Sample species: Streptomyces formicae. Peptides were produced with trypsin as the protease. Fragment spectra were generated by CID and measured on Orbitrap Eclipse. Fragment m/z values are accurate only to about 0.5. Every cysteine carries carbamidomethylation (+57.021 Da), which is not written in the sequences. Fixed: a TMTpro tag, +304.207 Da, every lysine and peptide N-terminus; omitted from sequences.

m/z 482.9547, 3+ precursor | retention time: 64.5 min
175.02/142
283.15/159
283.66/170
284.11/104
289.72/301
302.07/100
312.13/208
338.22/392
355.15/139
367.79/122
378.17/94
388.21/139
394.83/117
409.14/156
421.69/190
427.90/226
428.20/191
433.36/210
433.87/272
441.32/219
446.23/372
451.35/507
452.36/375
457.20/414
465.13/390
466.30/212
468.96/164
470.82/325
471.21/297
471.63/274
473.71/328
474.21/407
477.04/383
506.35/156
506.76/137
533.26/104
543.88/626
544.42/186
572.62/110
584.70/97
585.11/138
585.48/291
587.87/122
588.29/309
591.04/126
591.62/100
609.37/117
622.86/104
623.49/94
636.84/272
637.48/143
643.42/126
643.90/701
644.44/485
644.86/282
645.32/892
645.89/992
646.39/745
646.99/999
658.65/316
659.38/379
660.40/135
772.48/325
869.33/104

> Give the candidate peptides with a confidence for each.
VRDIAVQWR, probability 0.95

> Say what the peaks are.
175.02 y1; 588.29 y4; 659.38 y5; 772.48 y6; 338.22 b3²⁺; 394.83 b4²⁺; 543.88 b7²⁺; 636.84 b8²⁺; 477.04 precursor-H2O³⁺; 660.40 y5 13C

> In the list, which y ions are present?
y1, y4, y5 and y6.

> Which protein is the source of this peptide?
Uncharacterized protein (KY5_5567, A0A291QGL7), residues 37 to 45.

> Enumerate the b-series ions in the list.
b3, b4, b7 and b8.

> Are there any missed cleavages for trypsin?
No cut occurred after R2, so the count is 1.